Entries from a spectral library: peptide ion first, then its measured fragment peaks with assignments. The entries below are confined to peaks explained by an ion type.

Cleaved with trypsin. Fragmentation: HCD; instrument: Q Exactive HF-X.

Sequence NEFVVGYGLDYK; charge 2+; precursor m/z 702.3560
102.057, 12 (imm(E))
120.082, 60 (imm(F))
129.104, 16 (y1-18)
130.088, 5 (y1-17)
136.077, 28 (imm(Y))
147.115, 14 (y1)
216.100, 49 (a2)
219.152, 13 (int. FV-28)
226.085, 24 (b2-18)
227.067, 4 (b2-17)
244.096, 95 (b2)
247.147, 10 (int. FV)
277.121, 5 (int. EF)
310.180, 32 (y2)
363.172, 5 (a3)
373.152, 6 (b3-18)
374.138, 14 (b3-17)
391.165, 100 (b3)
425.208, 18 (y3)
449.207, 7 (int. YGLD)
473.211, 6 (b4-17)
490.232, 16 (b4)
538.298, 6 (y4)
577.299, 4 (y5-18)
595.317, 23 (y5)
758.380, 13 (y6)
815.403, 64 (y7)
914.473, 65 (y8)
1013.541, 30 (y9)
1160.609, 23 (y10)
Probability correct: 99%